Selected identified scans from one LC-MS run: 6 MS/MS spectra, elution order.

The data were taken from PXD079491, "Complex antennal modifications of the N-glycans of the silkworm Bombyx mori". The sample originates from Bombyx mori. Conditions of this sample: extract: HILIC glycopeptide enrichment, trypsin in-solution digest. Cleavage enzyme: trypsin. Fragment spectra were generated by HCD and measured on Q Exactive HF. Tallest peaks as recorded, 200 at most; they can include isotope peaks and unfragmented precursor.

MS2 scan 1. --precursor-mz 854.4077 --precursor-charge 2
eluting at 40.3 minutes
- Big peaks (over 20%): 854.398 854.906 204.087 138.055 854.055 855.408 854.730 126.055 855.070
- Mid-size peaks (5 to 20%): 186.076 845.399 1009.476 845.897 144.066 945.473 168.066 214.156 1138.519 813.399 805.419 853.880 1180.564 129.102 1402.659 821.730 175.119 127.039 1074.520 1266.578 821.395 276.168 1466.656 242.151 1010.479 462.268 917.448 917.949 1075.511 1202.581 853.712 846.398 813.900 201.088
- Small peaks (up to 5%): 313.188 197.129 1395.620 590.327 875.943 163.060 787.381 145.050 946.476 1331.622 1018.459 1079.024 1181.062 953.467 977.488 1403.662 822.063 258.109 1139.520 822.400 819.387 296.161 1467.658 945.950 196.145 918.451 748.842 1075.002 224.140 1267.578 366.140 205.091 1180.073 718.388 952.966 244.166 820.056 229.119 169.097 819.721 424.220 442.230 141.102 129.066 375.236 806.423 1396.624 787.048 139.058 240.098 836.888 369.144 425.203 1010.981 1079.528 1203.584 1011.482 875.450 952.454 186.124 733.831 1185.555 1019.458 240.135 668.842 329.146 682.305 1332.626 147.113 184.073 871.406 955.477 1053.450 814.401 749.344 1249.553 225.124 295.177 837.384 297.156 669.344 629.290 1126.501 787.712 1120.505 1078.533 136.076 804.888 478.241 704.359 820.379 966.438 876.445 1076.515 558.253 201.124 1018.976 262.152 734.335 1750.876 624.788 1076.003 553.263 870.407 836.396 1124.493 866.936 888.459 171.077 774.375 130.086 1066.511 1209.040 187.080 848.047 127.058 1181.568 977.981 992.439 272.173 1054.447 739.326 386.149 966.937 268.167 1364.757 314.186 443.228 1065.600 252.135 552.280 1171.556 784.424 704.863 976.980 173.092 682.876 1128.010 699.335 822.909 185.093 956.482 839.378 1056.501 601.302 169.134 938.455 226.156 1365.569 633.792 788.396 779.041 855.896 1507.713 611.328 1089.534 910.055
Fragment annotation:
175.12: y1 +R
276.17: y2 +T
375.24: y3 +V
462.27: y4 +S
590.33: y5 +Q
718.39: y6 +Q
805.42: y7 +S
952.45: y8 +M(+15.99)
1009.48: y9 +G
1138.52: y10 +E
1266.58: y11 +Q
633.79: y11^2
1395.62: y12 +E
1466.66: y13 +A
733.83: y13^2
242.15: b2 +QL
313.19: b3 +A
442.23: b4 +E
699.34: b6 +QE
788.40: y7-NH3
888.46: y8-CH4SO
945.47: y9-CH4SO
1074.52: y10-CH4SO
1120.51: y10-H2O
1202.58: y11-CH4SO
1249.55: y11-NH3
624.79: y11-H2O^2
1331.62: y12-CH4SO
1402.66: y13-CH4SO
224.14: b2-H2O
225.12: b2-NH3
295.18: b3-H2O
296.16: b3-NH3
424.22: b4-H2O
425.20: b4-NH3
552.28: b5-H2O
553.26: b5-NH3
682.31: b6-NH3
739.33: b7-NH3
214.16: a2
822.40: precursor-CH4SO^2
845.40: precursor-H2O^2
329.15: int AEQ
443.23: int QQSV
734.34: y13^2 13C
806.42: y7 13C
822.91: precursor-CH4SO^2 13C
845.90: precursor-H2O^2 13C
846.40: precursor-H2O^2 13C2
946.48: y9-CH4SO 13C
1010.48: y9 13C
1011.48: y9 13C2
1139.52: y10 13C
1203.58: y11-CH4SO 13C
1267.58: y11 13C
1332.63: y12-CH4SO 13C
1396.62: y12 13C
1403.66: y13-CH4SO 13C
1467.66: y13 13C
Candidate: QLAEQEGM(+15.99)SQQSVTR
Confidence: 99%

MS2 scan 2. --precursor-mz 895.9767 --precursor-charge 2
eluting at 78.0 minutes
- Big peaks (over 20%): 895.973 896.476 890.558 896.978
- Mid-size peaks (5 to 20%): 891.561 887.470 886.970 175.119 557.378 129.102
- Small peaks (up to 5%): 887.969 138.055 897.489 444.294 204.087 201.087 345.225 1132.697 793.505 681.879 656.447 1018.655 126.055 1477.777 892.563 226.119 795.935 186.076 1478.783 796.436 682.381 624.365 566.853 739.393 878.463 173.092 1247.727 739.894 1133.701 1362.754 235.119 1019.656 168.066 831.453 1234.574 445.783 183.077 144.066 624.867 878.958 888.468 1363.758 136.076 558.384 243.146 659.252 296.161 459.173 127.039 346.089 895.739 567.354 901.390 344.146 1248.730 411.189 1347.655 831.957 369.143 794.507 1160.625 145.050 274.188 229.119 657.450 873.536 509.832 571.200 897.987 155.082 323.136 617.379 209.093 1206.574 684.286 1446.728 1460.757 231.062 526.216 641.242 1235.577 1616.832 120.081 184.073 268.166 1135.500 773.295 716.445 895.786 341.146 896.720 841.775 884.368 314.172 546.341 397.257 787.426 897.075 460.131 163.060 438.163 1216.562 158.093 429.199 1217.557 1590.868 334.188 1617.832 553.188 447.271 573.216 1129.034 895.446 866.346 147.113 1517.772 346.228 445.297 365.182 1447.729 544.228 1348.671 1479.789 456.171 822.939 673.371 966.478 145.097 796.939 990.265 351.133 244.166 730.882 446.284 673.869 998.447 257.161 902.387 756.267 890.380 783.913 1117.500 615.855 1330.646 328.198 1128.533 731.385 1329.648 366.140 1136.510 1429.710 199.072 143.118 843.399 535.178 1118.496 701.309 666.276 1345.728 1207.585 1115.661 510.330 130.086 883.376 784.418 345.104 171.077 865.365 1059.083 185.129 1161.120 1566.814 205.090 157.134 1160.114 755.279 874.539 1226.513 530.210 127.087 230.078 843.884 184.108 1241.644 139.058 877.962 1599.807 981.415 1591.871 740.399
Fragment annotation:
175.12: y1 +R
274.19: y2 +V
345.23: y3 +A
444.29: y4 +V
557.38: y5 +I
656.45: y6 +V
793.51: y7 +H
890.56: y8 +P
445.78: y8^2
1018.66: y9 +K
509.83: y9^2
1132.70: y10 +N
566.85: y10^2
1247.73: y11 +D
624.37: y11^2
1362.75: y12 +D
681.88: y12^2
1477.78: y13 +D
739.39: y13^2
1590.87: y14 +L
795.94: y14^2
831.45: y15^2 +A
201.09: b2 +EA
314.17: b3 +L
429.20: b4 +D
544.23: b5 +D
659.25: b6 +D
773.30: b7 +N
901.39: b8 +K
998.45: b9 +P
1135.50: b10 +H
1234.57: b11 +V
1347.66: b12 +I
1446.73: b13 +V
1517.77: b14 +A
1616.83: b15 +V
158.09: y1-NH3
257.16: y2-NH3
328.20: y3-NH3
873.54: y8-NH3
1115.66: y10-NH3
615.86: y11-NH3^2
1345.73: y12-NH3
673.37: y12-NH3^2
1460.76: y13-NH3
730.88: y13-NH3^2
787.43: y14-NH3^2
822.94: y15-NH3^2
183.08: b2-H2O
296.16: b3-H2O
411.19: b4-H2O
526.22: b5-H2O
641.24: b6-H2O
755.28: b7-H2O
756.27: b7-NH3
883.38: b8-H2O
884.37: b8-NH3
981.42: b9-NH3
1117.50: b10-H2O
1216.56: b11-H2O
1329.65: b12-H2O
1429.71: b13-NH3
1599.81: b15-NH3
173.09: a2
1206.57: a11
886.97: precursor-H2O^2
895.97: precursor^2
157.13: int AL-CO
185.13: int AL
229.12: int LD
230.08: int DN
231.06: int DD
235.12: int PH
243.15: int NK
334.19: int PHV
344.15: int LDD
345.10: int DDN
346.09: int DDD
447.27: int PHVI
459.17: int LDDD
460.13: int DDDN
546.34: int PHVIV
617.38: int PHVIVA
346.23: y3 13C
445.30: y4 13C
446.28: y8^2 13C
510.33: y9^2 13C
558.38: y5 13C
567.35: y10^2 13C
624.87: y11^2 13C
657.45: y6 13C
673.87: y12-NH3^2 13C
682.38: y12^2 13C
731.39: y13-NH3^2 13C
739.89: y13^2 13C
740.40: y13^2 13C2
794.51: y7 13C
796.44: y14^2 13C
796.94: y14^2 13C2
831.96: y15^2 13C
874.54: y8-NH3 13C
887.47: precursor-H2O^2 13C
887.97: precursor-H2O^2 13C2
888.47: precursor-H2O^2 13C3
891.56: y8 13C
892.56: y8 13C2
896.48: precursor^2 13C
896.98: precursor^2 13C2
902.39: b8 13C
1019.66: y9 13C
1118.50: b10-H2O 13C
1133.70: y10 13C
1136.51: b10 13C
1207.59: a11 13C
1217.56: b11-H2O 13C
1235.58: b11 13C
1248.73: y11 13C
1330.65: b12-H2O 13C
1363.76: y12 13C
1447.73: b13 13C
1478.78: y13 13C
1479.79: y13 13C2
1591.87: y14 13C
1617.83: b15 13C
Candidate: EALDDDNKPHVIVAVR
Confidence: 99%

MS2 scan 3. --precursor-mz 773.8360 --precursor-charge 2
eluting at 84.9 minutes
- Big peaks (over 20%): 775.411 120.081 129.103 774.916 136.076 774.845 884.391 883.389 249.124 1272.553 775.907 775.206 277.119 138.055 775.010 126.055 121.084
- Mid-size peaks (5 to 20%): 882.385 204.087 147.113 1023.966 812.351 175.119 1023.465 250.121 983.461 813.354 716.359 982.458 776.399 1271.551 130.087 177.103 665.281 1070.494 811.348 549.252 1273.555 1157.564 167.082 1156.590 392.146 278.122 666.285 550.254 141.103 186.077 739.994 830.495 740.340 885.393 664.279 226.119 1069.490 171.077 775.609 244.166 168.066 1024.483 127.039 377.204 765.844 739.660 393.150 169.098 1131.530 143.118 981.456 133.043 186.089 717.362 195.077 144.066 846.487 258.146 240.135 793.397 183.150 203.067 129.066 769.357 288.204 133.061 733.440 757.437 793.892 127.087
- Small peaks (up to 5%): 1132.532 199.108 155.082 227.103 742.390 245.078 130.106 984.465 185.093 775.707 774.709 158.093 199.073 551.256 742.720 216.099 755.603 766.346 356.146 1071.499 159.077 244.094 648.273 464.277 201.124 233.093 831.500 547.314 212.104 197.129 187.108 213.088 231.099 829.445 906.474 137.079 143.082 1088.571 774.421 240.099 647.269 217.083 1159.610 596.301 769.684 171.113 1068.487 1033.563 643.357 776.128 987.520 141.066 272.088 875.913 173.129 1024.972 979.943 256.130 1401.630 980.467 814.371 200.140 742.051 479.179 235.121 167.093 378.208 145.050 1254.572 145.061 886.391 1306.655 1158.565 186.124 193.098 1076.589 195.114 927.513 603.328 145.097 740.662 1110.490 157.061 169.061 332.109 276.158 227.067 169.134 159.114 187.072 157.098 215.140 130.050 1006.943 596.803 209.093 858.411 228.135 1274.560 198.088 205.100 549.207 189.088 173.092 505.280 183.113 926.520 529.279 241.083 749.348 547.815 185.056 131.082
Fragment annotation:
147.11: y1 +K
276.16: y2 +E
377.20: y3 +T
549.25: y5 +GD
664.28: y6 +D
811.35: y7 +F
882.39: y8 +A
981.46: y9 +V
1068.49: y10 +S
277.12: b2 +FE
392.15: b3 +D
479.18: b4 +S
665.28: b6 +SV
883.39: b8 +AF
129.10: y1-H2O
130.09: y1-NH3
258.15: y2-H2O
647.27: b6-H2O
249.12: a2
332.11: int EDS
120.08: imm F
121.08: imm F 13C
130.11: y1-H2O 13C
278.12: b2 13C
378.21: y3 13C
666.29: b6 13C
884.39: b8 13C
885.39: b8 13C2
886.39: b8 13C3
Candidate: FEDSSVAFDGDTEK
Confidence: 99%

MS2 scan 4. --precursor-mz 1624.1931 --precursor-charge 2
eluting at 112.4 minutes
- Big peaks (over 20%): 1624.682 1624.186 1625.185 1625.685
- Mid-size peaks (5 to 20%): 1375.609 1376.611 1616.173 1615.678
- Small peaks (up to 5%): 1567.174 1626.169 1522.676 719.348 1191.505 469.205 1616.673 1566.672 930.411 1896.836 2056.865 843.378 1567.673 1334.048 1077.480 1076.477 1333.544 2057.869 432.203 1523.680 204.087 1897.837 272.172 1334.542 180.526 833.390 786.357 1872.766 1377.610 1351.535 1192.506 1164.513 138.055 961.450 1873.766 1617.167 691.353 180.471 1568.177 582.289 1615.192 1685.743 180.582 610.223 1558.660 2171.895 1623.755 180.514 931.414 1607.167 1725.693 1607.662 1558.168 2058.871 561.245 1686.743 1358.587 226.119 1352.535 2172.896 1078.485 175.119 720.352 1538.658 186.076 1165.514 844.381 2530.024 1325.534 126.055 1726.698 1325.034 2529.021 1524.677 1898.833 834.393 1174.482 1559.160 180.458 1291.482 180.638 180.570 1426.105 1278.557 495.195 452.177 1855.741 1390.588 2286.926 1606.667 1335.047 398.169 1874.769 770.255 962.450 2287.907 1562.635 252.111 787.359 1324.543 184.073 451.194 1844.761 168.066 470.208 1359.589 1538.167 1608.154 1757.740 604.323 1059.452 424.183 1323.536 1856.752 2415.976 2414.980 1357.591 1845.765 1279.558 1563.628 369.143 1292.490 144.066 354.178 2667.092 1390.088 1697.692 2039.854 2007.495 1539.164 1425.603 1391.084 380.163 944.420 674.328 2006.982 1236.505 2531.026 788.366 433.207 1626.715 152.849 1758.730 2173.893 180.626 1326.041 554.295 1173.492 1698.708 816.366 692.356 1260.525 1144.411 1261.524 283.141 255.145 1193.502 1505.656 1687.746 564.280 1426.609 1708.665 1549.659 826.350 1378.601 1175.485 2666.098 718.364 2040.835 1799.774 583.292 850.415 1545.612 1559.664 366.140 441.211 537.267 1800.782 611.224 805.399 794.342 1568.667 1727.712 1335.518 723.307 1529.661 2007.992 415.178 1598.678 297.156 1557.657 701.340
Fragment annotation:
175.12: y1 +R
272.17: y2 +P
432.20: y3 +C(+57.02)
561.25: y4 +E
786.36: y6 +PQ
843.38: y7 +G
930.41: y8 +S
1077.48: y9 +F
1164.51: y10 +S
1278.56: y11 +N
1375.61: y12 +P
1522.68: y13 +F
1685.74: y14 +Y
1799.77: y15 +N
1896.84: y16 +P
2056.87: y17 +C(+57.02)
2171.90: y18 +D
2286.93: y19 +D
2414.98: y20 +Q
2529.02: y21 +N
2666.10: y22 +H
1333.54: y22^2
1390.09: y23^2 +I
1425.60: y24^2 +A
1538.17: y26^2 +PQ
1566.67: y27^2 +G
398.17: b4
469.21: b5 +A
582.29: b6 +I
719.35: b7 +H
833.39: b8 +N
961.45: b9 +Q
1076.48: b10 +D
1191.51: b11 +D
1351.54: b12 +C(+57.02)
1562.64: b14 +PN
1725.69: b15 +Y
1872.77: b16 +F
255.15: y2-NH3
415.18: y3-NH3
826.35: y7-NH3
1357.59: y12-H2O
1358.59: y12-NH3
1505.66: y13-NH3
2039.85: y17-NH3
1324.54: y22-H2O^2
1529.66: y26-NH3^2
1557.66: y27-H2O^2
1558.17: y27-NH3^2
451.19: b5-H2O
452.18: b5-NH3
564.28: b6-H2O
701.34: b7-H2O
816.37: b8-NH3
944.42: b9-NH3
1059.45: b10-NH3
1173.49: b11-H2O
1174.48: b11-NH3
1545.61: b14-NH3
1708.67: b15-NH3
1855.74: b16-NH3
441.21: a5
554.30: a6
691.35: a7
805.40: a8
1323.54: a12
1697.69: a15
1844.76: a16
1615.19: precursor-H2O^2
1615.68: precursor-NH3^2
1624.19: precursor^2
226.12: int PQ
252.11: int HN
283.14: int GPQ
297.16: int PQA
354.18: int GPQA
495.20: int HNQD
433.21: y3 13C
470.21: b5 13C
583.29: b6 13C
692.36: a7 13C
720.35: b7 13C
787.36: y6 13C
788.37: y6 13C2
834.39: b8 13C
844.38: y7 13C
931.41: y8 13C
962.45: b9 13C
1078.49: y9 13C
1165.51: y10 13C
1175.49: b11-NH3 13C
1192.51: b11 13C
1193.50: b11 13C2
1279.56: y11 13C
1325.03: y22-H2O^2 13C
1325.53: y22-H2O^2 13C2
1326.04: y22-H2O^2 13C3
1334.05: y22^2 13C
1334.54: y22^2 13C2
1335.05: y22^2 13C3
1352.54: b12 13C
1359.59: y12-NH3 13C
1376.61: y12 13C
1377.61: y12 13C2
1378.60: y12 13C3
1390.59: y23^2 13C
1391.08: y23^2 13C2
1426.11: y24^2 13C
1426.61: y24^2 13C2
1523.68: y13 13C
1524.68: y13 13C2
1538.66: y26^2 13C
1539.16: y26^2 13C2
1558.66: y27-NH3^2 13C
1559.16: y27-NH3^2 13C2
1559.66: y27-NH3^2 13C3
1563.63: b14 13C
1567.17: y27^2 13C
1567.67: y27^2 13C2
1568.18: y27^2 13C3
1616.17: precursor-NH3^2 13C
1616.67: precursor-NH3^2 13C2
1617.17: precursor-NH3^2 13C3
1624.68: precursor^2 13C
1625.19: precursor^2 13C2
1625.69: precursor^2 13C3
1686.74: y14 13C
1687.75: y14 13C2
1698.71: a15 13C
1726.70: b15 13C
1727.71: b15 13C2
1800.78: y15 13C
1845.77: a16 13C
1856.75: b16-NH3 13C
1873.77: b16 13C
1874.77: b16 13C2
1897.84: y16 13C
1898.83: y16 13C2
2057.87: y17 13C
2058.87: y17 13C2
2172.90: y18 13C
2173.89: y18 13C2
2415.98: y20 13C
2530.02: y21 13C
2531.03: y21 13C2
2667.09: y22 13C
Candidate: DGPQAIHNQDDC(+57.02)PNYFPNSFSGPQEC(+57.02)PR
Confidence: 99%

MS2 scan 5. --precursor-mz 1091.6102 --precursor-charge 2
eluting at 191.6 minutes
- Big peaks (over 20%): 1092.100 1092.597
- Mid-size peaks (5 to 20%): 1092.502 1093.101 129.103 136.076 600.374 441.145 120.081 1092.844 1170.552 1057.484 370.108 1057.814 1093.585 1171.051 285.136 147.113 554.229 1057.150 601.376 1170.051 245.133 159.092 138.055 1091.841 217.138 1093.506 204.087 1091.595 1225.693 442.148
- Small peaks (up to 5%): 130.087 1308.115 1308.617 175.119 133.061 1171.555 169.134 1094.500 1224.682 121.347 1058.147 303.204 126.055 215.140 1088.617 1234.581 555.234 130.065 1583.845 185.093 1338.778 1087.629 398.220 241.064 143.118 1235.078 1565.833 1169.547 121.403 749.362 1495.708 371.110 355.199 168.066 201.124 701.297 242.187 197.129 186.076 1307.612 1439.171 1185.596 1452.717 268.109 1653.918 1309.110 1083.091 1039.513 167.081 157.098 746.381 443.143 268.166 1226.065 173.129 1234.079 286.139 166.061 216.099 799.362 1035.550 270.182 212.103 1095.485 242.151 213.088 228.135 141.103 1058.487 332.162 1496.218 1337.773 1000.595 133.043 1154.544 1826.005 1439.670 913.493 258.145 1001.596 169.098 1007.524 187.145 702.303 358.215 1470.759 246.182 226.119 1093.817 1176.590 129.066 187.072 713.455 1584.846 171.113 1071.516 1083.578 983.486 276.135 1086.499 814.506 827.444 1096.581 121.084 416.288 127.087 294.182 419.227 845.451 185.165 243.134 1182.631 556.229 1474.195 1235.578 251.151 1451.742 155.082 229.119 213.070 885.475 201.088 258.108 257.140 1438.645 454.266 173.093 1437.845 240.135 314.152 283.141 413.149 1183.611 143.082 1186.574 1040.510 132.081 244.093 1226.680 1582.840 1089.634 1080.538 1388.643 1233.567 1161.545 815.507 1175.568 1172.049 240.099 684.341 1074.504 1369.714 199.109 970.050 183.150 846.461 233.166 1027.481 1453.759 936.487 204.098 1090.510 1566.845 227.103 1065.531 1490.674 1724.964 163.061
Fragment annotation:
147.11: y1 +K
246.18: y2 +V
303.20: y3 +G
416.29: y4 +L
600.37: y6 +PS
713.46: y7 +I
814.51: y8 +T
1000.60: y9 +W
1087.63: y10 +S
1224.68: y11 +H
1337.77: y12 +I
245.13: b2 +IM
358.22: b3 +I
746.38: b7
845.45: b8 +V
1182.63: b11 +IHS
1582.84: b14 +WTI
129.10: y1-H2O
130.09: y1-NH3
827.44: b8-H2O
1451.74: b13-H2O
217.14: a2
1083.09: precursor-NH3^2
159.09: imm W
601.38: y6 13C
815.51: y8 13C
846.46: b8 13C
1001.60: y9 13C
1225.69: y11 13C
Candidate: IMITATDVIHSWTIPSLGVK
Confidence: 99%

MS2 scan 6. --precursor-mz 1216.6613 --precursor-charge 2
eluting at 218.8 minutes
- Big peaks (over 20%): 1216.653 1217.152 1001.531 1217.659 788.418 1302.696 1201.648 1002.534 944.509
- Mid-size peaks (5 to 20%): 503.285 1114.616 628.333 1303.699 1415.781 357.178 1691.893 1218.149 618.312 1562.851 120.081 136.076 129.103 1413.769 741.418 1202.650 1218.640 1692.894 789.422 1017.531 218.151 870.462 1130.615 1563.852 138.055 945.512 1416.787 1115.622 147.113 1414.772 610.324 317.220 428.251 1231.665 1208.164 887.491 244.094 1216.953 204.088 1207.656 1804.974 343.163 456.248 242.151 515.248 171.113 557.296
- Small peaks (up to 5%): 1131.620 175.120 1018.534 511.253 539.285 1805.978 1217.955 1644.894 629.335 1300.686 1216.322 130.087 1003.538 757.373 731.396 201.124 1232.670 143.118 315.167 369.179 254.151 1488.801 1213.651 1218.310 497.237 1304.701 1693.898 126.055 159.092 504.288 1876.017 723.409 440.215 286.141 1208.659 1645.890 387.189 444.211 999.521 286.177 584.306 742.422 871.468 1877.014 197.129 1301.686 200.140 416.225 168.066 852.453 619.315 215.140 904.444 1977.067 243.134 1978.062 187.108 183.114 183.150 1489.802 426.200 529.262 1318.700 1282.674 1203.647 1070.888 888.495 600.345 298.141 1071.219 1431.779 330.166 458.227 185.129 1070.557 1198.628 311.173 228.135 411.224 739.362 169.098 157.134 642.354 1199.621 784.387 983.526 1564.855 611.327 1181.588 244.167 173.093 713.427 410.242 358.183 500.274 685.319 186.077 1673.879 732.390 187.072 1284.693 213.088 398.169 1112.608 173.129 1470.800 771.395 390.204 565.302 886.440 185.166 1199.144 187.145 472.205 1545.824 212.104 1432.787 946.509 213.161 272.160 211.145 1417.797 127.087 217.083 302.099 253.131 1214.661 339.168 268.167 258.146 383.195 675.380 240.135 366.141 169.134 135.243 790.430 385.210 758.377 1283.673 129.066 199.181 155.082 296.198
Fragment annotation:
147.11: y1 +K
218.15: y2 +A
317.22: y3 +V
503.29: y5 +GE
618.31: y6 +D
731.40: y7 +I
788.42: y8 +G
887.49: y9 +V
944.51: y10 +G
1001.53: y11 +G
1114.62: y12 +I
1201.65: y13 +S
1302.70: y14 +T
1415.78: y15 +L
1562.85: y16 +F
1691.89: y17 +E
1804.97: y18 +I
1876.02: y19 +A
1977.07: y20 +T
171.11: b2 +LG
242.15: b3 +A
357.18: b4 +D
456.25: b5 +V
557.30: b6 +T
628.33: b7 +A
741.42: b8 +I
870.46: b9 +E
1017.53: b10 +F
1130.62: b11 +L
1231.67: b12 +T
1318.70: b13 +S
1431.78: b14 +I
1488.80: b15 +G
1545.82: b16 +G
1644.89: b17 +V
129.10: y1-H2O
130.09: y1-NH3
200.14: y2-H2O
201.12: y2-NH3
428.25: y4-H2O
771.40: y8-NH3
983.53: y11-H2O
1284.69: y14-H2O
1673.88: y17-H2O
339.17: b4-H2O
539.29: b6-H2O
610.32: b7-H2O
723.41: b8-H2O
852.45: b9-H2O
999.52: b10-H2O
1112.61: b11-H2O
1213.65: b12-H2O
1300.69: b13-H2O
1413.77: b14-H2O
1470.80: b15-H2O
143.12: a2
713.43: a8
1207.66: precursor-H2O^2
1216.65: precursor^2
129.07: int GA
155.08: int TA-H2O
157.13: int AI-CO
173.09: int TA
185.13: int AI
187.07: int AD
187.15: int LT-CO
197.13: int LT-H2O
215.14: int LT
228.14: int IGG
240.14: int SIG-H2O
243.13: int IE
244.09: int GAD
254.15: int VTA-H2O
258.15: int SIG
268.17: int TAI-H2O
272.16: int VTA
286.14: int ADV
286.18: int TAI
302.10: int DGE
315.17: int SIGG
343.16: int GADV
385.21: int VGID
387.19: int ADVT
390.20: int IEF
120.08: imm F
358.18: b4 13C
504.29: y5 13C
611.33: b7-H2O 13C
619.32: y6 13C
629.34: b7 13C
742.42: b8 13C
789.42: y8 13C
790.43: y8 13C2
871.47: b9 13C
888.50: y9 13C
945.51: y10 13C
946.51: y10 13C2
1002.53: y11 13C
1003.54: y11 13C2
1018.53: b10 13C
1115.62: y12 13C
1131.62: b11 13C
1202.65: y13 13C
1203.65: y13 13C2
1208.16: precursor-H2O^2 13C
1208.66: precursor-H2O^2 13C2
1214.66: b12-H2O 13C
1217.15: precursor^2 13C
1217.66: precursor^2 13C2
1232.67: b12 13C
1301.69: b13-H2O 13C
1303.70: y14 13C
1304.70: y14 13C2
1414.77: b14-H2O 13C
1416.79: y15 13C
1417.80: y15 13C2
1432.79: b14 13C
1489.80: b15 13C
1563.85: y16 13C
1564.86: y16 13C2
1645.89: b17 13C
1692.89: y17 13C
1693.90: y17 13C2
1805.98: y18 13C
1877.01: y19 13C
1978.06: y20 13C
Candidate: LGADVTAIEFLTSIGGVGIDGEVAK
Confidence: 99%